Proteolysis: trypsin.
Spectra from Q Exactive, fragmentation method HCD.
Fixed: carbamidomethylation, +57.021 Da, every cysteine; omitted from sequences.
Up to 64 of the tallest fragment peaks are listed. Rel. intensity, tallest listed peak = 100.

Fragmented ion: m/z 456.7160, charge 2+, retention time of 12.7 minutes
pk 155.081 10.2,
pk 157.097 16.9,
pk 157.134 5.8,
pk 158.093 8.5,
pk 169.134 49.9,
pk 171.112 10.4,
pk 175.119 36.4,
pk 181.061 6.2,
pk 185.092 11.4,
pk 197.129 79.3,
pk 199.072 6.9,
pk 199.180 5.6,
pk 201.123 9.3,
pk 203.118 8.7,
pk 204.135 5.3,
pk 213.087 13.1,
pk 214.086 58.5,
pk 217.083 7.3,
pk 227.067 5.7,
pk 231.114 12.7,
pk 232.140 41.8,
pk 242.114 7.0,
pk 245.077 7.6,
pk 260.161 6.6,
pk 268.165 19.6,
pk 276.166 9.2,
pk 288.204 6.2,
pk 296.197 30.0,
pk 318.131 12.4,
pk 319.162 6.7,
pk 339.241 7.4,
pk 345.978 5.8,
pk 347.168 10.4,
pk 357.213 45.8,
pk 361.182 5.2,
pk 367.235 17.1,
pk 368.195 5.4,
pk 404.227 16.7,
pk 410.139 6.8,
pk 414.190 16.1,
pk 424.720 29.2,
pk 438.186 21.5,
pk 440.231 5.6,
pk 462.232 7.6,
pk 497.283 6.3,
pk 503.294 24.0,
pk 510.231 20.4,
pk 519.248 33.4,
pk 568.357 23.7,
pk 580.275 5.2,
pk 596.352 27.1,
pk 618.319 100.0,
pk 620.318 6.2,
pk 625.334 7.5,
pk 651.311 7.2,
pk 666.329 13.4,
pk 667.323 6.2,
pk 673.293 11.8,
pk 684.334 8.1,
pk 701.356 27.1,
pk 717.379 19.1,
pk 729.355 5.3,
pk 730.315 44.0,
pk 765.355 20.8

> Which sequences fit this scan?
{"FM(+15.99)DVQTR": "very strong, 99%"}

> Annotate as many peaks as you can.
175.119 is y1; 276.166 is y2; 404.227 is y3; 503.294 is y4; 618.319 is y5; 765.355 is y6; 410.139 is b3; 158.093 is y1-NH3; 701.356 is y6-CH4SO; 231.114 is b2-CH4SO; 424.720 is p-CH4SO²⁺
Likely interfering peptide: SPGYYDGR [z=2] - 185.092 is b2; 232.140 is y2; 242.114 is b3; 347.168 is y3; 510.231 is y4; 673.293 is y5; 730.315 is y6